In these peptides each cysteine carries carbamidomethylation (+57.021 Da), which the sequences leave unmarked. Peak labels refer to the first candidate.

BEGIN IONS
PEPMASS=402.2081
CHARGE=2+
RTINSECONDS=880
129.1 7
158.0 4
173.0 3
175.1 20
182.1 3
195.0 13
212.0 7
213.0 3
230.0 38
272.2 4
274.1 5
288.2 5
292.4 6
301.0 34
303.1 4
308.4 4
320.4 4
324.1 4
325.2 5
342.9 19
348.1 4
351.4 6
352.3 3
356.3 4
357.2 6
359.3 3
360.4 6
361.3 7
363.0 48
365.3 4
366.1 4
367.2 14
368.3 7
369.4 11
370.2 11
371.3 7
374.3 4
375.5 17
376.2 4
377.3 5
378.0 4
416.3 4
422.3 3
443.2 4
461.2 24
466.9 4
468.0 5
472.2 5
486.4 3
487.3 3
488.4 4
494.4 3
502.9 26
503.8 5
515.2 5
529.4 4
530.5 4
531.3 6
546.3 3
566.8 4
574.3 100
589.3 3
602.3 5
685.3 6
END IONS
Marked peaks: 301.0: y3; 461.2: y4; 574.3: y5; 230.0: b2; 342.9: b3; 502.9: b4; 212.0: b2-18; 325.2: b3-18; 503.8: b4 isotope
Rank 1: TQLCPGK
Match confidence: 0.98
Formula: C33H58N10O11S; Error: +1.1 ppm; Bonds covered: 3 of 6; Measured neutral mass: 802.402 Da

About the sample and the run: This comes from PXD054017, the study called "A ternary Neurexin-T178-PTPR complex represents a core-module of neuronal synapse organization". Species listed for the study: Mus musculus and Rattus norvegicus. The sample: material: brain membrane fraction; treatment: affinity purification with anti-NRX1-3; method: Orbitrap Elite, CID top10. Protein cleavage by trypsin. Ions fragmented via CID. MS2 resolution: low (0.5 m/z tolerance).